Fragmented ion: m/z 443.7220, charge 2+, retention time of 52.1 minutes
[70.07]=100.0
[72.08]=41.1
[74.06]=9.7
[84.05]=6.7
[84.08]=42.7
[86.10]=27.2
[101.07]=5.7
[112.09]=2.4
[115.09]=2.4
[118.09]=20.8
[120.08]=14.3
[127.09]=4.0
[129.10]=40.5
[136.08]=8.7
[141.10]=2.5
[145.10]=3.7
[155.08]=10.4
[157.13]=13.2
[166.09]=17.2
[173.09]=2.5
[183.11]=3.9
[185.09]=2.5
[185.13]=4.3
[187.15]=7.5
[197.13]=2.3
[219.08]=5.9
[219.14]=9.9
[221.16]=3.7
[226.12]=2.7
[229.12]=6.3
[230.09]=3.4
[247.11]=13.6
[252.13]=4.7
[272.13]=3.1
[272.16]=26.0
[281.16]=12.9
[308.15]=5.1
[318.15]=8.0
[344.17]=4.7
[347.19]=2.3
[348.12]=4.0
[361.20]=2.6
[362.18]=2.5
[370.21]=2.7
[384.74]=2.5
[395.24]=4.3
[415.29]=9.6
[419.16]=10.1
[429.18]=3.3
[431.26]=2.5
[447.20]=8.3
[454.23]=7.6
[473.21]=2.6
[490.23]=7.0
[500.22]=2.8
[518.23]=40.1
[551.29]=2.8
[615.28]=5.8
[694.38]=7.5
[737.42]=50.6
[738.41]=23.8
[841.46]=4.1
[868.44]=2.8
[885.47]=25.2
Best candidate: VM(ox)AEAPPGV, probability 99%
PTMs: oxidation on M2
Chemical formula: C38H63N9O13S
Monoisotopic mass: 885.4266 Da
Precursor error: +3.2 ppm
Share of listed intensity explained: 43%
Bonds covered: 6 of 8
From protein: IST1 homolog (IST1, P53990)
Protein positions: 183-191
Observed mass: 885.429 Da
Residues whose order the peaks leave open: V1-M2, P7-G8
Fragment ions: y1 = 118.09 | y3 = 272.16 | b2 = 247.11 | b3 = 318.15 | b4 = 447.20 | b5 = 518.23 | b6 = 615.28 | y6-H2O = 551.29 | b2-CH4SO = 183.11 | b4-H2O = 429.18 | b5-CH4SO = 454.23 | b5-H2O = 500.22 | a5 = 490.23 | int PPG = 252.13 | int AEA = 272.13 | int M(ox)AE = 348.12 | int M(ox)AEA = 419.16 | immonium P = 70.07 | immonium V = 72.08 | immonium E-H2O = 84.05

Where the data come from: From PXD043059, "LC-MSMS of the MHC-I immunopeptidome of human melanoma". Origin (species): Homo sapiens. Conditions of this sample: extract: MHC class I immunoprecipitated peptides. Take into account that no protease digestion was applied to these peptides. Measurements were performed with orbitrap as the instrument.